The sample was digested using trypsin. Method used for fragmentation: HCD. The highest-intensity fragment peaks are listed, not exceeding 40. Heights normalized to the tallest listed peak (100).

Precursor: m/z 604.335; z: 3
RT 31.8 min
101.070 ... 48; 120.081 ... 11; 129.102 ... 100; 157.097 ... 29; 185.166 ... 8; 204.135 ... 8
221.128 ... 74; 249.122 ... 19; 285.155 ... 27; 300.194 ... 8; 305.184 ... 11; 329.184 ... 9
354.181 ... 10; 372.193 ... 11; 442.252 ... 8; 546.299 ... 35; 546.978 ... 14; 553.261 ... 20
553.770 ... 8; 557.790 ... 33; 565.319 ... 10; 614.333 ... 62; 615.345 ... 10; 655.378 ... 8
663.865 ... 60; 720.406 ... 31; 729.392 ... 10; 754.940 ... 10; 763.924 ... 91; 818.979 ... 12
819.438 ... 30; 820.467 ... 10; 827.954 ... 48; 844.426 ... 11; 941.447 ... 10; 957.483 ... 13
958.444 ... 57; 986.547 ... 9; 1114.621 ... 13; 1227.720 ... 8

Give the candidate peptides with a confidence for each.
GVQSLVLGAPRYQHTGK
Confidence: near certain

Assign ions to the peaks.
101.070 (immonium Q), 129.102 (a2), 157.097 (b2), 204.135 (y2), 285.155 (b3), 300.194 (internal-SLV), 305.184 (y3), 329.184 (internal-QSL), 354.181 (b4-H2O), 557.790 (y10^2), 614.333 (y11^2), 663.865 (y12^2), 720.406 (y13^2), 763.924 (y14^2), 819.438 (y15-NH3^2), 827.954 (y15^2)

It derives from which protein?
Integrin alpha-X (ITGAX, P20702), residues 416 to 432.

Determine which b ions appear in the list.
b2 and b3.

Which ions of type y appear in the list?
y2, y3, y10, y11, y12, y13, y14 and y15.